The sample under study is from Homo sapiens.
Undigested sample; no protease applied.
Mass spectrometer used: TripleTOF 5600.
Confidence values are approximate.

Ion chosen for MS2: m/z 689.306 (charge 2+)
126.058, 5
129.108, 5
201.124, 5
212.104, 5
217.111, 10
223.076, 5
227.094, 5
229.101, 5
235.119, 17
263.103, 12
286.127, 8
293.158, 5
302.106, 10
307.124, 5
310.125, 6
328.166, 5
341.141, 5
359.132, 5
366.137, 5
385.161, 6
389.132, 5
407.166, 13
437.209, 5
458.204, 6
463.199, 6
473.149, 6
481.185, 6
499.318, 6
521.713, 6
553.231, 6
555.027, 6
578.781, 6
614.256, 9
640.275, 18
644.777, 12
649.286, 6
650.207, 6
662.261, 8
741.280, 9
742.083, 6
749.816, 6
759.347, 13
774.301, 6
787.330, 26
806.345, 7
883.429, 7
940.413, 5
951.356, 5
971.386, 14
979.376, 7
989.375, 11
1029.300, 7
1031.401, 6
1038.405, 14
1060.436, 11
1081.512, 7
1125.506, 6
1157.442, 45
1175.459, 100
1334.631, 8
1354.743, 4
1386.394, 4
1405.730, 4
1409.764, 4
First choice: HPSSSGSFSDADLA
Confidence: very strong
Not ruled out: -
Chemical formula: C57H84N16O24
Bond coverage: 7 of 13
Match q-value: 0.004
Species: Homo sapiens
Measured neutral mass: 1376.597 Da
Interpreted peaks:
b2-H2O 217.111
b2 235.119
b8-H2O++ 385.161
int(SDAD) 389.132
b11-H2O++ 521.713
b6 553.231
b7 640.275
b13++ 644.777
a8 759.347
b8 787.330
b10-H2O 971.386
b11 1060.436
b12-H2O 1157.442
b12 1175.459